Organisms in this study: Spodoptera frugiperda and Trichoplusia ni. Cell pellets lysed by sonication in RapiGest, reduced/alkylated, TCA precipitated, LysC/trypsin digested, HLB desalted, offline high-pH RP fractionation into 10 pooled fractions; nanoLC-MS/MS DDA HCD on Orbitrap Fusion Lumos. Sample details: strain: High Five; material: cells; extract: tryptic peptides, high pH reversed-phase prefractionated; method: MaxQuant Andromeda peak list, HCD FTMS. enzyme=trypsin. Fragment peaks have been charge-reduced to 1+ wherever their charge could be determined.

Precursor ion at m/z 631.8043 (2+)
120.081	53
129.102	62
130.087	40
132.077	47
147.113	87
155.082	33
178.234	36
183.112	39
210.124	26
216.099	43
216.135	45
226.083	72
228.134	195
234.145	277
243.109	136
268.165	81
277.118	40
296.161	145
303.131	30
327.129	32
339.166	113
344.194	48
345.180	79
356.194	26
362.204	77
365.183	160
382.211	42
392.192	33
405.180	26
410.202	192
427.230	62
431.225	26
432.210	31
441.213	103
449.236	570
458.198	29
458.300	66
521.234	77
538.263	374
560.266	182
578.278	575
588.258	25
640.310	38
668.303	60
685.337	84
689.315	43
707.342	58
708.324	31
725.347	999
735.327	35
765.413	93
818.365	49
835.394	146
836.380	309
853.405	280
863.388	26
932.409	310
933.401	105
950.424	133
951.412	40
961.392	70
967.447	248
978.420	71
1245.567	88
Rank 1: [Gln->pyro-Glu]-QALNQFESQSK, probability 99%
Modifications: cyclisation to pyroglutamate on the N-terminus; Molecular formula: C54H83N15O20; Calculated monoisotopic mass: 1261.5939 Da; Intensity explained: 78%; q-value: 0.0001; Precursor neutral mass: 1261.594 Da; Stretches of unproven order: Q1-L3
Interpreted peaks: 120.081 = immonium F, 129.102 = y1-H2O, 130.087 = y1-NH3, 147.113 = y1, 155.082 = a2, 216.099 = int. SQ, 216.135 = y2-H2O, 228.134 = int. LN, 234.145 = y2, 243.109 = int. NQ, 268.165 = a3, 277.118 = int. FE, 296.161 = b3, 303.131 = int. SQS, 344.194 = y3-H2O, 345.180 = y3-NH3, 356.194 = int. LNQ, 362.204 = y3, 382.211 = a4, 392.192 = b4-H2O, 405.180 = int. QFE, 410.202 = b4, 427.230 = int. ALNQ, 431.225 = y4-H2O, 432.210 = y4-NH3, 449.236 = y4, 521.234 = b5-NH3, 538.263 = b5, 560.266 = y5-H2O, 578.278 = y5, 668.303 = b6-NH3, 685.337 = b6, 707.342 = y6-H2O, 708.324 = y6-NH3, 725.347 = y6, 835.394 = y7-H2O, 836.380 = y7-NH3, 853.405 = y7, 950.424 = y8-NH3, 967.447 = y8